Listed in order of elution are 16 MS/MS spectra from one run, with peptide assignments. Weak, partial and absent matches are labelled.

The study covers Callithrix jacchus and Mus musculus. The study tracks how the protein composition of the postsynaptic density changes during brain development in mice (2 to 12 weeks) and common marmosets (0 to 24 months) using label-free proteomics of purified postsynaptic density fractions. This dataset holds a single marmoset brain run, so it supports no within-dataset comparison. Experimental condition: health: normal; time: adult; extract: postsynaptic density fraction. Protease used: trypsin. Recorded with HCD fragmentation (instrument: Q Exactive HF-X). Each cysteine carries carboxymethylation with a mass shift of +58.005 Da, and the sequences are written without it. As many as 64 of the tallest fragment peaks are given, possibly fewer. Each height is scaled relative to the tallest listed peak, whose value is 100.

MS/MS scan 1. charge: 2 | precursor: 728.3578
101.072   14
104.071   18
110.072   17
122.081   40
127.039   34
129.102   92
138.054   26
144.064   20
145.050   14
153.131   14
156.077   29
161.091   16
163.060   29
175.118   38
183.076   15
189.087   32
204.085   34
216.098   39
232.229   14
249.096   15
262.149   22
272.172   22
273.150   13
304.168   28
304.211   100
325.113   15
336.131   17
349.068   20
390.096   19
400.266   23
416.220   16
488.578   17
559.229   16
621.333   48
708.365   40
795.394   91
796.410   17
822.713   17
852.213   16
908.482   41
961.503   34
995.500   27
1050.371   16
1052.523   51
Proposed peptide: STSQGSISSPVYSR
Confidence: 0.99
Close rivals: nothing close
Mods: none; Monoisotopic mass: 1454.7001 Da; Cleavages seen: 9 of 13; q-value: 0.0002; Protein: Actin binding LIM protein 1 (ABLIM1, A0A8I3X1E2); Residues the ladder does not order: S1-T2, S3-Q4, P10-Y12
Labelled peaks:
m/z 101.072: imm. Q
m/z 161.091: a2
m/z 175.118: y1
m/z 189.087: b2
m/z 262.149: y2
m/z 621.333: y5
m/z 708.365: y6
m/z 795.394: y7
m/z 908.482: y8
m/z 995.500: y9
m/z 1052.523: y10

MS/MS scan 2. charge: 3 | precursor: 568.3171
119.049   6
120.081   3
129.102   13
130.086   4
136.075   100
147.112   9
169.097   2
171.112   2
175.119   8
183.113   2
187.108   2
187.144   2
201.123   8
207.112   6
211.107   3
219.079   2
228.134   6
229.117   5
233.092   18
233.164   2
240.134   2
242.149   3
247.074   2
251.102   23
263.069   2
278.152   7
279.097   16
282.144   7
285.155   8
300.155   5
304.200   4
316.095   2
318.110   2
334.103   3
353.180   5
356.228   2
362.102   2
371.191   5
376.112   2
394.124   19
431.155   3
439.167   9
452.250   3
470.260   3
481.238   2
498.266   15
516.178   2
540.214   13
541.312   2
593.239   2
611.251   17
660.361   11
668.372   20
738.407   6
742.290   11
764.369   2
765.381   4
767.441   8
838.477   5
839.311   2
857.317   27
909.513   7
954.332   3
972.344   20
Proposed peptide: VQGVPAAPNRPIAQER
Confidence: 0.90
Close rivals: nothing close
Mods: none; Monoisotopic mass: 1701.9275 Da; Cleavages seen: 4 of 15; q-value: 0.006; Residues the ladder does not order: V1-Q2, P5-E15
Labelled peaks:
m/z 175.119: y1
m/z 211.107: b2-17
m/z 228.134: b2
m/z 285.155: b3
m/z 660.361: y12^2
m/z 738.407: y14^2
Looks chimeric with: YDDMATCMK, 2+, precursor 568.21. Ions: y1 147.112, y2 278.152, b2 279.097, b3 394.124, y3 439.167, y4 540.214, y5 611.251, y6 742.290, y7 857.317, y8 972.344

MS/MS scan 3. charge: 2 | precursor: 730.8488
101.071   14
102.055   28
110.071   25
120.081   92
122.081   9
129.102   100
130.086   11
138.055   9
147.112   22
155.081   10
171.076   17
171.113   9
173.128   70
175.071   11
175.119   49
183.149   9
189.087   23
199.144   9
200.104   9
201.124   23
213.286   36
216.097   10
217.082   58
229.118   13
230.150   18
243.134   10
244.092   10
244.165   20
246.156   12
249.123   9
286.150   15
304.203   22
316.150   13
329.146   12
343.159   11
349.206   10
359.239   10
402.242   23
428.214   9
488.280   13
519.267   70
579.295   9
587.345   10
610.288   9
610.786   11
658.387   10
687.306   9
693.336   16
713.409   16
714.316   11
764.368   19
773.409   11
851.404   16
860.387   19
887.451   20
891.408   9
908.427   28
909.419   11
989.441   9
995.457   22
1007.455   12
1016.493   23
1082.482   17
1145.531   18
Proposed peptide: SEVEENDAVEIAR
Confidence: 0.99
Close rivals: nothing close
Mods: none; Monoisotopic mass: 1459.6791 Da; Cleavages seen: 11 of 12; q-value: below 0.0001; Protein: Protein kinase cAMP-dependent type II regulatory subunit beta (PRKAR2B, A0A8I3WS06); Residues the ladder does not order: S1-E2
Labelled peaks:
m/z 102.055: imm. E
m/z 175.119: y1
m/z 189.087: a2
m/z 217.082: b2
m/z 246.156: y2
m/z 316.150: b3
m/z 359.239: y3
m/z 488.280: y4
m/z 587.345: y5
m/z 658.387: y6
m/z 773.409: y7
m/z 887.451: y8
m/z 1016.493: y9
m/z 1145.531: y10

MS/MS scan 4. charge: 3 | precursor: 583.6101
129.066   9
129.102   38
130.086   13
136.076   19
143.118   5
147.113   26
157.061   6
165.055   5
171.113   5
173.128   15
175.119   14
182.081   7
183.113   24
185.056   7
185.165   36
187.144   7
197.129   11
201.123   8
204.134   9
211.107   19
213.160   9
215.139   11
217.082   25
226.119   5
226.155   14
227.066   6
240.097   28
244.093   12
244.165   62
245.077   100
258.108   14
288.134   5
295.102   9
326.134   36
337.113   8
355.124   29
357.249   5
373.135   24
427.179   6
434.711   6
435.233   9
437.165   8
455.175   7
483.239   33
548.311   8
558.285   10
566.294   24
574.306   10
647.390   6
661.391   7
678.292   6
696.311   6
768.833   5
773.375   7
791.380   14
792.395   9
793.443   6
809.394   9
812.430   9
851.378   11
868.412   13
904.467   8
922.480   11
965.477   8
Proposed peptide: LVCEDPPHELPQEGK
Confidence: 0.90
Close rivals: nothing close
Mods: only the fixed ones; Monoisotopic mass: 1747.8087 Da; Cleavages seen: 5 of 14; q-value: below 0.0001; Residues the ladder does not order: L1-V2, C3-D5, P6-L10, P11-E13
Labelled peaks:
m/z 129.102: y1-18
m/z 130.086: y1-17
m/z 147.113: y1
m/z 185.165: a2
m/z 204.134: y2
m/z 213.160: b2
m/z 558.285: y5
m/z 566.294: y10^2
m/z 768.833: y13^2

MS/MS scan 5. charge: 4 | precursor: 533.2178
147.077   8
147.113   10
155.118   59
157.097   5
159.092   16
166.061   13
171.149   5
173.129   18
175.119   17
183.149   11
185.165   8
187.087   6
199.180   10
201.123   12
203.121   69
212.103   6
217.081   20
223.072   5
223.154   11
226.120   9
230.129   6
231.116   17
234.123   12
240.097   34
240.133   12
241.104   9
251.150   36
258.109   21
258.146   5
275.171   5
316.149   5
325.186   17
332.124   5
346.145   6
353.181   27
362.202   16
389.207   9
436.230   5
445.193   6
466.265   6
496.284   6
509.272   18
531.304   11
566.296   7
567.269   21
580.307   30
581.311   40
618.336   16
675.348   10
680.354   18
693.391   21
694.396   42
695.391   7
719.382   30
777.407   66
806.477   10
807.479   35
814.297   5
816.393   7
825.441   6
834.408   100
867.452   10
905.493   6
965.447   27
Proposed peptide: EGYAWAEDKEHCEEYGR
Confidence: 0.60
Close rivals: nothing close
Labelled peaks:
m/z 159.092: imm. W
m/z 175.119: y1
m/z 332.124: b3-18
m/z 814.297: y6
Looks chimeric with: EQILAFSQK, 2+, precursor 532.29. Ions: y1 147.113, b2 258.109, y2 275.171, y3 362.202, y4 509.272, y5 580.307, y6 693.391, y7 806.477

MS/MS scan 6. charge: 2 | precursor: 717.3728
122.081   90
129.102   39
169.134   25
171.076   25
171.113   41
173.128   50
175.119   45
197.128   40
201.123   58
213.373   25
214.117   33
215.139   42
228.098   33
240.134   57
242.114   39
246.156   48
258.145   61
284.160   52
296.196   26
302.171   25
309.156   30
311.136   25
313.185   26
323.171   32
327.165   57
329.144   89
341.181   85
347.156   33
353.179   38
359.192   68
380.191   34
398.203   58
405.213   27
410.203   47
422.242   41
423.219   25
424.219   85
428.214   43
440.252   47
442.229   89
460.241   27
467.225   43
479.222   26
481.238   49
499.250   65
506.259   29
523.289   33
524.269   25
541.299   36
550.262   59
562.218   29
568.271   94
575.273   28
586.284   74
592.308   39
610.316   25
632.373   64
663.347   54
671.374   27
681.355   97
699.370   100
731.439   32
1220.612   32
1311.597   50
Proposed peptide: VNSGDTEVGSSLLR
Confidence: 0.90
Close rivals: nothing close
Mods: none; Monoisotopic mass: 1432.7158 Da; Cleavages seen: 4 of 13; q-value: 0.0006; Protein: E3 ubiquitin-protein ligase MYCBP2 (MYCBP2, A0A8I3W7J9); Residues the ladder does not order: V1-N2, S3-E7, G9-L13
Labelled peaks:
m/z 175.119: y1
m/z 214.117: b2
m/z 632.373: y6
m/z 731.439: y7
m/z 1220.612: y12

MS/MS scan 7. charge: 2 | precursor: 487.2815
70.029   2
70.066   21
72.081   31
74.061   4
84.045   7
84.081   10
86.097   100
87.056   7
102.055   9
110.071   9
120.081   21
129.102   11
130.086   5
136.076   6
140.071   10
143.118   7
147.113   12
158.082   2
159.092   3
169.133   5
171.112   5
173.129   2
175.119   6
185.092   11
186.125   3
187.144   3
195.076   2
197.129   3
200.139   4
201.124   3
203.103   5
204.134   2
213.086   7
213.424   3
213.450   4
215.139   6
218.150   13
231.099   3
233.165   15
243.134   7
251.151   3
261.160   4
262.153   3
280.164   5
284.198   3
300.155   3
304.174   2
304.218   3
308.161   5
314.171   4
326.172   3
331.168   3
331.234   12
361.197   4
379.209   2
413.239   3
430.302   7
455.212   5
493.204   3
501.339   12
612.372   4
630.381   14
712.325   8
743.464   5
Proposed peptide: ETLEAVLAK
Confidence: 0.99
Close rivals: nothing close
Mods: none; Monoisotopic mass: 972.5492 Da; Cleavages seen: 7 of 8; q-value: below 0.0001; Residues the ladder does not order: E1-T2
Labelled peaks:
m/z 72.081: imm. V
m/z 74.061: imm. T
m/z 84.045: imm. E-18
m/z 84.081: imm. K-17
m/z 86.097: imm. L/I
m/z 102.055: a1
m/z 129.102: y1-18
m/z 130.086: y1-17
m/z 143.118: internal-AV-28
m/z 147.113: y1
m/z 171.112: internal-AV
m/z 187.144: internal-TL-28
m/z 197.129: internal-TL-18
m/z 200.139: y2-18
m/z 201.124: y2-17
m/z 203.103: a2
m/z 213.086: b2-18
m/z 215.139: internal-TL
m/z 218.150: y2
m/z 231.099: b2
m/z 243.134: internal-LE
m/z 284.198: internal-AVL
m/z 300.155: internal-EAV
m/z 314.171: internal-LEA
m/z 326.172: b3-18
m/z 331.234: y3
m/z 413.239: internal-LEAV
m/z 430.302: y4
m/z 455.212: b4-18
m/z 501.339: y5
m/z 612.372: y6-18
m/z 630.381: y6
m/z 743.464: y7

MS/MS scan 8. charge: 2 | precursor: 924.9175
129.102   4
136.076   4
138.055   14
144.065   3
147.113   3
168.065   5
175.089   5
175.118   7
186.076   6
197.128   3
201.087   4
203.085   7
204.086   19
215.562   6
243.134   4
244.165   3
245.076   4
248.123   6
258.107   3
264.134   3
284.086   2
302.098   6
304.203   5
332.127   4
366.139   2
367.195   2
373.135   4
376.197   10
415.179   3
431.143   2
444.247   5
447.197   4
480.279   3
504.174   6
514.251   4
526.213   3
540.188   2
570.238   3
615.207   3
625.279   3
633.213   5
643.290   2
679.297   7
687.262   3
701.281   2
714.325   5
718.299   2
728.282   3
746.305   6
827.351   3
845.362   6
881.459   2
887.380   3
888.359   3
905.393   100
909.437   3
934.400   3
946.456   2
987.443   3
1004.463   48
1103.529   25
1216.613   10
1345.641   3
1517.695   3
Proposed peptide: MAEGDELVVPETSDNSR
Confidence: 0.99
Close rivals: nothing close
Mods: none; Monoisotopic mass: 1847.8207 Da; Cleavages seen: 10 of 16; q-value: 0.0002; Residues the ladder does not order: M1-A2, G4-D5, P10-E11, T12-D14, N15-S16
Labelled peaks:
m/z 175.089: a2
m/z 175.118: y1
m/z 197.128: internal-VP
m/z 201.087: internal-AE
m/z 203.085: b2
m/z 243.134: internal-EL
m/z 245.076: internal-DE
m/z 258.107: internal-AEG
m/z 284.086: internal-EGD-18
m/z 302.098: internal-EGD
m/z 332.127: b3
m/z 373.135: internal-AEGD
m/z 376.197: y3
m/z 415.179: internal-GDEL
m/z 431.143: internal-EGDE
m/z 504.174: b5
m/z 615.207: b6-18
m/z 633.213: b6
m/z 679.297: y6
m/z 728.282: b7-18
m/z 746.305: b7
m/z 827.351: b8-18
m/z 845.362: b8
m/z 887.380: y8-18
m/z 888.359: y8-17
m/z 905.393: y8
m/z 987.443: y9-17
m/z 1004.463: y9
m/z 1103.529: y10
m/z 1216.613: y11
m/z 1345.641: y12
m/z 1517.695: y14

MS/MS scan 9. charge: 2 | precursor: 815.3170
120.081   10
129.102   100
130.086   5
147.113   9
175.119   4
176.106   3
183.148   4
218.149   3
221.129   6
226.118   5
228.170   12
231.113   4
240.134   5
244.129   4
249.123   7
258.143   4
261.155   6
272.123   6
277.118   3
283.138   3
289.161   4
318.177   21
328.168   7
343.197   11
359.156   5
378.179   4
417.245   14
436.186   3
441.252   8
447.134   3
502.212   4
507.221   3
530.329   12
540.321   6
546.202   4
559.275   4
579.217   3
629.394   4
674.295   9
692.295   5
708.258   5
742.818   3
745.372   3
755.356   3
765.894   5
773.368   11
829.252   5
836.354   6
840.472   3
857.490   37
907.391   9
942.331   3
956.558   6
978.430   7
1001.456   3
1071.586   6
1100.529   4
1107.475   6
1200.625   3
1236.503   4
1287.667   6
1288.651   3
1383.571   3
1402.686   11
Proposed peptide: KEEDWICCACQK
Confidence: 0.90
Close rivals: nothing close
Mods: only the fixed ones; Monoisotopic mass: 1628.6157 Da; Cleavages seen: 7 of 11; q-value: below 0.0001; Residues the ladder does not order: K1-E2, E3-D4, C10-Q11
Labelled peaks:
m/z 129.102: y1-18
m/z 130.086: y1-17
m/z 147.113: y1
m/z 240.134: b2-18
m/z 258.143: b2
m/z 436.186: y3
m/z 502.212: b4
m/z 507.221: y4
m/z 829.252: y6
m/z 942.331: y7
Looks chimeric with: VKDSEDVPMVLVGNK, 2+, precursor 815.43. Ions: b2 228.170, y2 261.155, y3 318.177, b3 343.197, y4 417.245, y5 530.329, y6 629.394, b6 674.295, b7 773.368, y8 857.490, y9 956.558, b9 1001.456, y10 1071.586, b10 1100.529, y11 1200.625, y13 1402.686

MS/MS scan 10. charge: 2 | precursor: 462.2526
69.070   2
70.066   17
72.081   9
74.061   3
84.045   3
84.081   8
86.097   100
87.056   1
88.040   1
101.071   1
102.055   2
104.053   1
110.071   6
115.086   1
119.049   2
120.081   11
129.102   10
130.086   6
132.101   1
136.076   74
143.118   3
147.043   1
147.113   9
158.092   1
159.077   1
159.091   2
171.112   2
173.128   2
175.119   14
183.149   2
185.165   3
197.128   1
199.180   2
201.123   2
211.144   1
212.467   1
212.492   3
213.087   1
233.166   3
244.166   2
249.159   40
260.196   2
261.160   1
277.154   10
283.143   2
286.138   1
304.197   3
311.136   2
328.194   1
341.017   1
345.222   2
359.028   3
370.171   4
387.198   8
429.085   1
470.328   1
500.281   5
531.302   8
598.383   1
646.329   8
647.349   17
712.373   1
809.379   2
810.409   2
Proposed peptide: IYFLPDR
Confidence: 0.98
Close rivals: nothing close
Mods: none; Monoisotopic mass: 922.4913 Da; Cleavages seen: 5 of 6; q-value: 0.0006; Residues the ladder does not order: P5-D6
Labelled peaks:
m/z 70.066: imm. P
m/z 86.097: imm. L/I
m/z 88.040: imm. D
m/z 120.081: imm. F
m/z 136.076: imm. Y
m/z 158.092: y1-17
m/z 175.119: y1
m/z 183.149: internal-LP-28
m/z 211.144: internal-LP
m/z 213.087: internal-PD
m/z 233.166: internal-FL-28
m/z 249.159: a2
m/z 261.160: internal-FL
m/z 277.154: b2
m/z 283.143: internal-YF-28
m/z 311.136: internal-YF
m/z 370.171: y3-17
m/z 387.198: y3
m/z 500.281: y4
m/z 647.349: y5
m/z 810.409: y6

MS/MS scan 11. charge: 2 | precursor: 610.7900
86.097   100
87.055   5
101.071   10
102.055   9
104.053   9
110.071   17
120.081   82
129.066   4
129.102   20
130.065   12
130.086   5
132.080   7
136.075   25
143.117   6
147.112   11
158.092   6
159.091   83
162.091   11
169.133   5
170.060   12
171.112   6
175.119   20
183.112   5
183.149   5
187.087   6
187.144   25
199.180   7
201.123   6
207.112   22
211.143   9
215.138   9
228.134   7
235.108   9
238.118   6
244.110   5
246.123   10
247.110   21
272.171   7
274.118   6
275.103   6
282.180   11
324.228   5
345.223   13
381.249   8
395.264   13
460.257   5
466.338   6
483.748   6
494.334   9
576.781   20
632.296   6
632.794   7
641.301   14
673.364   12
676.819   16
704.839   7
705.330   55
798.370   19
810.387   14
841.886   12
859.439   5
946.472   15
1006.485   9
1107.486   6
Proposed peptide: ICSWNVDGLR
Confidence: 0.99
Close rivals: nothing close
Mods: only the fixed ones; Monoisotopic mass: 1219.5656 Da; Cleavages seen: 7 of 9; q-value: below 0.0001; Residues the ladder does not order: N5-V6, G8-L9
Labelled peaks:
m/z 86.097: imm. L/I
m/z 87.055: imm. N
m/z 158.092: y1-17
m/z 159.091: imm. W
m/z 175.119: y1
m/z 247.110: a2
m/z 275.103: b2
m/z 345.223: y3
m/z 460.257: y4
m/z 673.364: y6
m/z 859.439: y7
m/z 946.472: y8
m/z 1107.486: y9

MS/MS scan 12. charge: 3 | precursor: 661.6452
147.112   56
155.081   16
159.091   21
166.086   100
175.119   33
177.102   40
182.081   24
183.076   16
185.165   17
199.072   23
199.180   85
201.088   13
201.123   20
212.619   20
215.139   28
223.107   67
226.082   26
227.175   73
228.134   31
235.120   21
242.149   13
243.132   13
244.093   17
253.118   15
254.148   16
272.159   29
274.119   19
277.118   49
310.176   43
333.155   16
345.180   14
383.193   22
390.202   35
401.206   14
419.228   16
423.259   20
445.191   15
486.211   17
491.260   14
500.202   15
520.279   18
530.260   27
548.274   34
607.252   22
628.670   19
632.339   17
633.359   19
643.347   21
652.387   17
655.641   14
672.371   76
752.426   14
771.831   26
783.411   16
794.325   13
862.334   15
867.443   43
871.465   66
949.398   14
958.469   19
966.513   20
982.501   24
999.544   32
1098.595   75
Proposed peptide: ENSPHWEHVDLTDIYK
Confidence: 0.90
Close rivals: nothing close
Mods: none; Monoisotopic mass: 1981.9170 Da; Cleavages seen: 6 of 15; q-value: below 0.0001; Residues the ladder does not order: E1-N2, S3-H8, D10-D13
Labelled peaks:
m/z 147.112: y1
m/z 159.091: imm. W
m/z 226.082: b2-18
m/z 244.093: b2
m/z 274.119: b5-18^2
m/z 310.176: y2
m/z 423.259: y3
m/z 445.191: internal-DLTD
m/z 500.202: b8-18^2
m/z 520.279: y4-18
m/z 607.252: b10-18^2
m/z 655.641: p-18^3
m/z 771.831: b13-18^2
m/z 867.443: y7
m/z 966.513: y8

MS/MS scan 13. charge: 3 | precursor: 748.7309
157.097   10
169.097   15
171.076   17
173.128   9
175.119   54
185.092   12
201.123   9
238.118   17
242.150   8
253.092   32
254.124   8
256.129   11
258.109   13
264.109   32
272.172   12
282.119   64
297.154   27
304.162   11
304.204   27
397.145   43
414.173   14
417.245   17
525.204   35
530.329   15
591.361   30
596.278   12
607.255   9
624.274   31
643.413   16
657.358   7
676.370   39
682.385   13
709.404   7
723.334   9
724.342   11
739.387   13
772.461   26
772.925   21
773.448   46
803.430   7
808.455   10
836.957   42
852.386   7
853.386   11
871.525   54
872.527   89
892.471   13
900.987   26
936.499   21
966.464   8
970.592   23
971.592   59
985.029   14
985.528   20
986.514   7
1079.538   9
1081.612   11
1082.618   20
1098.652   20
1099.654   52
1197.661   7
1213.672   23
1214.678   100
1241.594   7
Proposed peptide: TSSPAQGAGASVSALRPDLGFVR
Confidence: 0.90
Close rivals: nothing close
Mods: none; Monoisotopic mass: 2243.1658 Da; Cleavages seen: 9 of 22; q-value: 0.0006; Protein: Plasmolipin (PLLP, F7H4F3); Residues the ladder does not order: T1-S3, G9-R16, P17-D18, L19-V22
Labelled peaks:
m/z 171.076: b2-18
m/z 175.119: y1
m/z 258.109: b3-18
m/z 591.361: y5
m/z 772.925: y15^2
m/z 803.430: y7
m/z 808.455: y16^2
m/z 836.957: y17^2
m/z 892.471: y18-17^2
m/z 900.987: y18^2
m/z 936.499: y19^2
m/z 985.029: y20^2
m/z 985.528: y20^2 M+1
m/z 1213.672: y11-17
Looks chimeric with: SGHDQVVELLLER, 2+, precursor 747.90. Ions: b3 282.119, y2 304.162, b4 397.145, y3 417.245, b5 525.204, y4 530.329, b6 624.274, y5 643.413, b7 723.334, b8 852.386, y7 871.525, y8 970.592, y9 1098.652

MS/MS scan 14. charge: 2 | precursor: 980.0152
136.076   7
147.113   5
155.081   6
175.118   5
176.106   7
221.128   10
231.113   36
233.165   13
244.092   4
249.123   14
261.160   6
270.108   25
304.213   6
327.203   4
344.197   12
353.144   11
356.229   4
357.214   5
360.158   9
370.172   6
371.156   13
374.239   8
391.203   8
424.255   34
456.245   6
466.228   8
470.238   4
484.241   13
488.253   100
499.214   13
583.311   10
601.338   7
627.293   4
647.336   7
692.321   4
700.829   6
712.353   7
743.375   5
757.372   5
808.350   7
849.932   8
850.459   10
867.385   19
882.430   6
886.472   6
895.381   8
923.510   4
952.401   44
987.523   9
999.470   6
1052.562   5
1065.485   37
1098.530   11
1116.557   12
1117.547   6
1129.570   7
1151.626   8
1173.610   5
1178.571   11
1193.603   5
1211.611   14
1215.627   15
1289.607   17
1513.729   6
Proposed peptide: IFPGDTIVETGEVIPPM[Oxidation]K
Confidence: 0.99
Close rivals: nothing close
Mods: oxidation on M17; Monoisotopic mass: 1958.0071 Da; Cleavages seen: 9 of 17; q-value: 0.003; Residues the ladder does not order: I1-F2, P3-I7, G11-V13, P16-M17
Labelled peaks:
m/z 147.113: y1
m/z 233.165: a2
m/z 261.160: b2
m/z 270.108: internal-PGD
m/z 327.203: y3-64
m/z 371.156: internal-PGDT
m/z 391.203: y3
m/z 424.255: y4-64
m/z 484.241: internal-PGDTI
m/z 488.253: y4
m/z 583.311: internal-PGDTIV
m/z 601.338: y5
m/z 849.932: y16^2
m/z 886.472: y8
m/z 987.523: y9
m/z 1052.562: y10-64
m/z 1116.557: y10
m/z 1151.626: y11-64
m/z 1215.627: y11
Looks chimeric with: FTLPGSGAEGPTKQENFILGSCGTDQVK, 3+, precursor 980.47. Ions: b2 249.123, y3 374.239, y6 647.336, y7 808.350, y8 895.381, y9 952.401, y10 1065.485, y11 1178.571

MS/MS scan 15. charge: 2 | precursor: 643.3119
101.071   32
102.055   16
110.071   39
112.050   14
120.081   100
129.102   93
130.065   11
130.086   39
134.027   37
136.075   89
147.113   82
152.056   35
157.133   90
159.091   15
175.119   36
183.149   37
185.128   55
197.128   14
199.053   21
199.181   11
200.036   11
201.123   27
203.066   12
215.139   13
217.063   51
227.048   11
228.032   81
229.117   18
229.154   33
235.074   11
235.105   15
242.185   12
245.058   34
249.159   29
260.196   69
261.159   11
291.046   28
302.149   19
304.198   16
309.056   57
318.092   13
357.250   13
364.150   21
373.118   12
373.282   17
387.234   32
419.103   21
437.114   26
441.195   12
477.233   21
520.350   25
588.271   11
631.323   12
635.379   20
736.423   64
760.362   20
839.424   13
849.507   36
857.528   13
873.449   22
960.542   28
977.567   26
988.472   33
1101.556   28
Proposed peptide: CM[Oxidation]QLTDFILK
Confidence: 0.99
Close rivals: nothing close
Mods: oxidation on M2; Monoisotopic mass: 1284.6094 Da; Cleavages seen: 8 of 9; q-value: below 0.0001; Residues the ladder does not order: C1-M2
Labelled peaks:
m/z 101.071: imm. Q
m/z 120.081: imm. F
m/z 129.102: y1-18
m/z 130.086: y1-17
m/z 134.027: a1
m/z 147.113: y1
m/z 242.185: y2-18
m/z 245.058: b2-64
m/z 260.196: y2
m/z 291.046: b2-18
m/z 309.056: b2
m/z 364.150: internal-TDF
m/z 373.118: b3-64
m/z 373.282: y3
m/z 419.103: b3-18
m/z 437.114: b3
m/z 477.233: internal-LTDF
m/z 520.350: y4
m/z 635.379: y5
m/z 736.423: y6
m/z 849.507: y7
m/z 960.542: y8-17
m/z 977.567: y8

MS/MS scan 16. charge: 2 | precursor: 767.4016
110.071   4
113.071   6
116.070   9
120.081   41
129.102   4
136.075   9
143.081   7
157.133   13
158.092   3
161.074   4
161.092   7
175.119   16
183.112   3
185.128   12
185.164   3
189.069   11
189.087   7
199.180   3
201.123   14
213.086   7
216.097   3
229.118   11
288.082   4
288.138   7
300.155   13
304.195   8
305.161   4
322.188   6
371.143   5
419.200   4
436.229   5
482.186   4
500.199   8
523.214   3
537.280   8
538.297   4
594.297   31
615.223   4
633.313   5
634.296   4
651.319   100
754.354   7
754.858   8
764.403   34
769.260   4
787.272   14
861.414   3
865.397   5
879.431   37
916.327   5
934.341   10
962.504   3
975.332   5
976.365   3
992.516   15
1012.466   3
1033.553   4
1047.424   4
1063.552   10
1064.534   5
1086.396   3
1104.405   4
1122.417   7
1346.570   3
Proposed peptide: QMQLAFAAVNVWR
Confidence: 0.60
Close rivals: RTPAEIREEFER selected as M+1 (0.05)
Labelled peaks (best match):
m/z 120.081: imm. F
m/z 158.092: y1-17
m/z 175.119: y1
m/z 371.143: b3-17
m/z 861.414: b8
m/z 962.504: y8
m/z 1033.553: y9